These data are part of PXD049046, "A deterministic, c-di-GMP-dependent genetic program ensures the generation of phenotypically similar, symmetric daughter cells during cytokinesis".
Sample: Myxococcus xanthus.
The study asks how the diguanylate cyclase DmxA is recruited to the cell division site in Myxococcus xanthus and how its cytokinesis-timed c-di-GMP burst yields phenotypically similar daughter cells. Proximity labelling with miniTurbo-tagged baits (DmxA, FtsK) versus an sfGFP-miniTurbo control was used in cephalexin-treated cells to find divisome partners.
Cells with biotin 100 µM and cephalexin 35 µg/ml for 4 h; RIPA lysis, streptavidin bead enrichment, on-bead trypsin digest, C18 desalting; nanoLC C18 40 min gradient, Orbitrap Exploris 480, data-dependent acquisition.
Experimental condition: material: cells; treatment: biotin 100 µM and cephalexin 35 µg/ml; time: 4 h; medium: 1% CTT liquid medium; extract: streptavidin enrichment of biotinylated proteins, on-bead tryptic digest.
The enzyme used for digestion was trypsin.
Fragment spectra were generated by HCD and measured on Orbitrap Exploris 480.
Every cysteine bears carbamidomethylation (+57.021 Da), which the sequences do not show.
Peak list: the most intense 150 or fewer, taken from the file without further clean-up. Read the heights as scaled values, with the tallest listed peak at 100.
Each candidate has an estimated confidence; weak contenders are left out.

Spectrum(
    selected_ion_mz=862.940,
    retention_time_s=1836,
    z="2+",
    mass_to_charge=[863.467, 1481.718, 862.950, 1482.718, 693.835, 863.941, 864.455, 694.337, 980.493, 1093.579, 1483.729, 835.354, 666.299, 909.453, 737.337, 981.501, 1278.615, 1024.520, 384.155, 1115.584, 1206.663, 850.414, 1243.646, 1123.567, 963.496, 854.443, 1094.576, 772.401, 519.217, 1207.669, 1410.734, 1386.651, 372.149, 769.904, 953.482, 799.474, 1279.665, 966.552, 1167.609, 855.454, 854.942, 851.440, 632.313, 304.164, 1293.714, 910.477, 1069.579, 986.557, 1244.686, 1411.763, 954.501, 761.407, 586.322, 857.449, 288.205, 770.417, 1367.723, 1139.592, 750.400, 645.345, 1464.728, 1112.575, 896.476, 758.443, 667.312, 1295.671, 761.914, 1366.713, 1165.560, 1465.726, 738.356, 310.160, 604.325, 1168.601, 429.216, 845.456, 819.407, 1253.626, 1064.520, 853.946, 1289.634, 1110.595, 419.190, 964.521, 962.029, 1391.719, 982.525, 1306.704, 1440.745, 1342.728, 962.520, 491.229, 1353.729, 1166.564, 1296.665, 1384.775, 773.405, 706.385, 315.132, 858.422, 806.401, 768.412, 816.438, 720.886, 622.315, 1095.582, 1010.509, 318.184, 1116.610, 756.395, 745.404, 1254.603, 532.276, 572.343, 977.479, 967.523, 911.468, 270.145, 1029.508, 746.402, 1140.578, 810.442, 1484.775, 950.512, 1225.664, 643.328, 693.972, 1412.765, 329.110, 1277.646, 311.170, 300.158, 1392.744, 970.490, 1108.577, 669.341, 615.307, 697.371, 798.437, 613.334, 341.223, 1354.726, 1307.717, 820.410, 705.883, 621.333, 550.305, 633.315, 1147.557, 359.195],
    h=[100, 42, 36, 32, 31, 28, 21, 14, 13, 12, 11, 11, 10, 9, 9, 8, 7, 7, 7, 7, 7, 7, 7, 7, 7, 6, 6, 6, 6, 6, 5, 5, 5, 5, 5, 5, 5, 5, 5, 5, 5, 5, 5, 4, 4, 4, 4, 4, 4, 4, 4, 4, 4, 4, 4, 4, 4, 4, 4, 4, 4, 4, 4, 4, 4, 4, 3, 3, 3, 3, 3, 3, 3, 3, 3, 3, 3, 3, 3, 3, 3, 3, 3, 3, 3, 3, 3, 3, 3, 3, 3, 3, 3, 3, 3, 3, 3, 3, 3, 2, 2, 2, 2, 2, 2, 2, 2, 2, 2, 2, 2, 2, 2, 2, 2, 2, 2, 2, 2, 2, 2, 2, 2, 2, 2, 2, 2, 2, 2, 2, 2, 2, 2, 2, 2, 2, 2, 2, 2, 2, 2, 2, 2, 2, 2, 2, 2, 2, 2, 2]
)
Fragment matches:
* 315.132 = b(3)
* 359.195 = y(3)
* 372.149 = b(4)
* 519.217 = b(5)
* 586.322 = y(5)
* 632.313 = b(6)
* 633.315 = b(6)+i
* 697.371 = y(12)-NH3(2+)
* 705.883 = y(12)(2+)
* 706.385 = y(12)(2+)+i
* 761.407 = y(13)-NH3(2+)
* 761.914 = y(13)-NH3(2+)+i
* 769.904 = y(13)(2+)
* 772.401 = y(6)
* 773.405 = y(6)+i
* 816.438 = b(8)
* 853.946 = p-H2O(2+)
* 854.443 = p-NH3(2+)
* 854.942 = p-NH3(2+)+i
* 909.453 = y(7)
* 953.482 = b(9)
* 980.493 = y(8)
* 981.501 = y(8)+i
* 1093.579 = y(9)
* 1094.576 = y(9)+i
* 1095.582 = y(9)+2i
* 1206.663 = y(10)
* 1207.669 = y(10)+i
* 1253.626 = b(11)
* 1353.729 = y(11)
* 1354.726 = y(11)+i
* 1366.713 = b(12)
* 1367.723 = b(12)+i
* 1392.744 = y(12)-H2O
* 1410.734 = y(12)
* 1481.718 = b(13)
* 1482.718 = b(13)+i
* 1483.729 = b(13)+2i
Proposed sequence: ADQGFLLAHWNLDPK, very strong, 99%
Molecular formula: C80H117N21O22; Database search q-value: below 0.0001; Organism: Myxococcus xanthus; Observed mass: 1723.865 Da